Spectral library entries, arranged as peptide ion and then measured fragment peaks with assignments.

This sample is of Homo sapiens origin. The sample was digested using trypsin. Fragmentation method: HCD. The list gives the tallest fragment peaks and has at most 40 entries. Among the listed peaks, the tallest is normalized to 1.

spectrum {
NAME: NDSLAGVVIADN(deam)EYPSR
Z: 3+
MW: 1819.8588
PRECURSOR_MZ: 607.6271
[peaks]
	m/z: 522.267; Int: 1.00 (y4+)
	m/z: 359.204; Int: 0.85 (y3+)
	m/z: 881.366; Int: 0.55 (y7+)
	m/z: 756.389; Int: 0.44 (b8+)
	m/z: 766.337; Int: 0.43 (y6+)
	m/z: 952.404; Int: 0.41 (y8+)
	m/z: 651.309; Int: 0.34 (y5+)
	m/z: 657.321; Int: 0.29 (b7+)
	m/z: 739.367; Int: 0.27 (b8-NH3+)
	m/z: 640.298; Int: 0.24 (b7-NH3+)
	m/z: 230.077; Int: 0.20 (b2+)
	m/z: 738.380; Int: 0.18 (b8-H2O+)
	m/z: 136.076; Int: 0.17 (Imm-Y)
	m/z: 639.310; Int: 0.14 (b7-H2O+)
	m/z: 863.351; Int: 0.13 (y7-H2O+)
	m/z: 185.165; Int: 0.13 (int. VI-CO)
	m/z: 951.419; Int: 0.13
	m/z: 934.393; Int: 0.13 (y8-H2O+)
	m/z: 880.381; Int: 0.13
	m/z: 299.098; Int: 0.13 (b3-H2O+)
	m/z: 175.119; Int: 0.12 (y1+)
	m/z: 185.129; Int: 0.12 (int. LA)
	m/z: 622.286; Int: 0.12
	m/z: 765.352; Int: 0.10
	m/z: 410.241; Int: 0.10
	m/z: 213.160; Int: 0.09 (int. VI)
	m/z: 1065.488; Int: 0.09 (y9+)
	m/z: 869.471; Int: 0.09 (b9+)
	m/z: 300.156; Int: 0.08 (int. IAD)
	m/z: 721.355; Int: 0.07
	m/z: 543.281; Int: 0.07
	m/z: 157.134; Int: 0.07 (int. LA-CO)
	m/z: 541.228; Int: 0.07 (b6-NH3+)
	m/z: 412.184; Int: 0.06 (b4-H2O+)
	m/z: 217.082; Int: 0.06
	m/z: 262.151; Int: 0.06 (y2+)
	m/z: 311.174; Int: 0.06
	m/z: 399.224; Int: 0.06 (int. VIAD)
	m/z: 202.082; Int: 0.06 (a2+)
	m/z: 440.289; Int: 0.06
}
Probability correct: 99%

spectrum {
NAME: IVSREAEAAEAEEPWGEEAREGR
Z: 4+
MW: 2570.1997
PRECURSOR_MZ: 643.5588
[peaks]
	m/z: 593.783; Int: 1.00 (y10++)
	m/z: 758.344; Int: 0.46 (y13++)
	m/z: 102.055; Int: 0.46 (Imm-E)
	m/z: 722.826; Int: 0.39 (y12++)
	m/z: 136.076; Int: 0.33
	m/z: 658.304; Int: 0.32 (y11++)
	m/z: 822.867; Int: 0.29 (y14++)
	m/z: 787.354; Int: 0.28 (y21+++ M+1)
	m/z: 201.087; Int: 0.28 (int. EA)
	m/z: 200.139; Int: 0.24
	m/z: 185.165; Int: 0.23 (a2+)
	m/z: 856.453; Int: 0.20 (b8+)
	m/z: 396.191; Int: 0.20 (y10+++)
	m/z: 927.489; Int: 0.20 (b9+)
	m/z: 785.418; Int: 0.18 (b7+)
	m/z: 129.102; Int: 0.18
	m/z: 787.025; Int: 0.18 (y21+++)
	m/z: 452.218; Int: 0.16 (y8++)
	m/z: 137.116; Int: 0.15
	m/z: 645.316; Int: 0.15
	m/z: 120.081; Int: 0.14
	m/z: 272.172; Int: 0.13
	m/z: 232.140; Int: 0.13 (y2+)
	m/z: 814.377; Int: 0.13
	m/z: 545.257; Int: 0.12 (y9++)
	m/z: 213.160; Int: 0.12 (b2+)
	m/z: 173.092; Int: 0.12 (int. EA-CO)
	m/z: 1056.532; Int: 0.12 (b10+)
	m/z: 428.730; Int: 0.11 (b8++)
	m/z: 649.299; Int: 0.10 (y11-H2O++)
	m/z: 259.092; Int: 0.10 (int. EE)
	m/z: 185.128; Int: 0.10
	m/z: 528.771; Int: 0.10 (b10++)
	m/z: 858.374; Int: 0.09
	m/z: 813.858; Int: 0.09 (y14-H2O++)
	m/z: 223.108; Int: 0.09
	m/z: 175.119; Int: 0.09 (y1+)
	m/z: 713.818; Int: 0.08 (y12-H2O++)
	m/z: 159.092; Int: 0.08 (Imm-W)
	m/z: 1057.473; Int: 0.08
}
Probability correct: 99%